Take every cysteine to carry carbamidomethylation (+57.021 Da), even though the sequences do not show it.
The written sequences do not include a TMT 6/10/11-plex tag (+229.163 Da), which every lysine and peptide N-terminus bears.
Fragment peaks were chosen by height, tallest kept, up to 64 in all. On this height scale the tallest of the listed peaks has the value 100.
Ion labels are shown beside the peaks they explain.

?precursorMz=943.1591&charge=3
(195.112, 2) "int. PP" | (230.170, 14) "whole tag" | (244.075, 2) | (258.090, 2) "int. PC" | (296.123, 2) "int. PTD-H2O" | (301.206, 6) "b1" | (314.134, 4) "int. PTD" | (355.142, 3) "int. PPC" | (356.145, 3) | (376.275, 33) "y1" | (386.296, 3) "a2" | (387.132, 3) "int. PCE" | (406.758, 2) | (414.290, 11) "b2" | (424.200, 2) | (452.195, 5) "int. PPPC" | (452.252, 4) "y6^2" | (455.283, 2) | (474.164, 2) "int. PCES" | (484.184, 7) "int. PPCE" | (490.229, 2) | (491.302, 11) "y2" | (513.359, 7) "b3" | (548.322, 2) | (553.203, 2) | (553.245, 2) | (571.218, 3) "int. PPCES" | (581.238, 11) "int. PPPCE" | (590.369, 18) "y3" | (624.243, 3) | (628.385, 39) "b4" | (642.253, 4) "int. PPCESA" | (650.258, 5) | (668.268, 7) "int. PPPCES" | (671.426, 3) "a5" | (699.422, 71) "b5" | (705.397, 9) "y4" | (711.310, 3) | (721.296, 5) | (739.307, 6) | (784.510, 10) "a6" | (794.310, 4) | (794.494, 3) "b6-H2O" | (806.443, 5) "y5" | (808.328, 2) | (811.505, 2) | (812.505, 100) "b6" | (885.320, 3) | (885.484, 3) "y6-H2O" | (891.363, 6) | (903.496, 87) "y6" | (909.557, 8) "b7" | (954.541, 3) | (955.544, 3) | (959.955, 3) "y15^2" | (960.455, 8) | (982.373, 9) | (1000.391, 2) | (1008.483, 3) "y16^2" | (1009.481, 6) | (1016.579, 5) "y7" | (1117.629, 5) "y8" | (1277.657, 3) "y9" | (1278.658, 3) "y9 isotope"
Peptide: AIVDALPPPCESACTIPTDVDK
ID confidence: near certain, 99%
Modifications: only the fixed ones
Chemical formula: C117[13C]8H205N27[15N]2O40S2
Error: +0.2 ppm
Share of listed intensity explained: 85%
Organism: Felis catus
Observed mass: 2826.455 Da

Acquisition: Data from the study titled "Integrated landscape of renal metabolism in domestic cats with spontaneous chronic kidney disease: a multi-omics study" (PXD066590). The origin of the sample is Felis catus. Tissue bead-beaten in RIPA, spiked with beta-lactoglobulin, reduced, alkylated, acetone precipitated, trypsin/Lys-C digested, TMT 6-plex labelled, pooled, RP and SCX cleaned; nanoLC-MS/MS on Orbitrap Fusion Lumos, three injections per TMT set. The sample: material: kidney cortex. Digestion protease: trypsin. Measured on Orbitrap Fusion Lumos.